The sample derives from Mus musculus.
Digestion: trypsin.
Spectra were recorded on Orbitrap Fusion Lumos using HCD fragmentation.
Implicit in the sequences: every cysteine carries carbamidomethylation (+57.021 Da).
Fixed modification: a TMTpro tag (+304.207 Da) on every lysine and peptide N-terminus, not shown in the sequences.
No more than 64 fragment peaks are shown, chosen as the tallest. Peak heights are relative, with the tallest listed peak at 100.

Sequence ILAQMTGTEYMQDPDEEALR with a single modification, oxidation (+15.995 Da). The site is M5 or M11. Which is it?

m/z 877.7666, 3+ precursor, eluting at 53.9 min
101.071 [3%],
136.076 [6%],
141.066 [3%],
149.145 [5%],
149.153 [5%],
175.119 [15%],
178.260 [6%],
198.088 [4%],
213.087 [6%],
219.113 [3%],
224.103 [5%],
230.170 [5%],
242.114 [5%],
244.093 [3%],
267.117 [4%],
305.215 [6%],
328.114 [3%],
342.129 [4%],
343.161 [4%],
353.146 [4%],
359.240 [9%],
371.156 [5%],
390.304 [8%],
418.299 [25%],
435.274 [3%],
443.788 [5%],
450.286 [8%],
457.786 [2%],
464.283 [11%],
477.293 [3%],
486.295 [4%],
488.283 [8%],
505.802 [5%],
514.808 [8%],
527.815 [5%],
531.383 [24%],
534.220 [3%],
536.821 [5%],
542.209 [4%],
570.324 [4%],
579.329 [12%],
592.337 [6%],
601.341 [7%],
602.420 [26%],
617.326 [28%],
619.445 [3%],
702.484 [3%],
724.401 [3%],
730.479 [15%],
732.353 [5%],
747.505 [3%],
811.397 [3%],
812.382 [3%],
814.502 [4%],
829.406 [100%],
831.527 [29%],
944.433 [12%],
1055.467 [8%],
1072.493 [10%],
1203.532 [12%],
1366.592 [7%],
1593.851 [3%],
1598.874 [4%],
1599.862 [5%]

Supporting ion data: y10+ at 1203.532 and y11+ at 1366.592. Fit: M5, not M11. The location is M5: ILAQM[Oxidation]TGTEYMQDPDEEALR.

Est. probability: 0.85
Marked peaks:
ion	m/z
y1+	175.119
y3+	359.240
y4+	488.283
y5+	617.326
y6+	732.353
y7+	829.406
y8+	944.433
y9+	1072.493
y10+	1203.532
y11+	1366.592
b1+	418.299
b2+	531.383
b3+	602.420
b4+	730.479
y7-H2O+	811.397
y7-NH3+	812.382
y9-NH3+	1055.467
a1+	390.304
a4+	702.484
int DP	213.087
int QD	244.093
int DPD	328.114
int PDE	342.129
int PDEEA	542.209
Imm-Q	101.071
Imm-Y	136.076
cleaved tag	305.215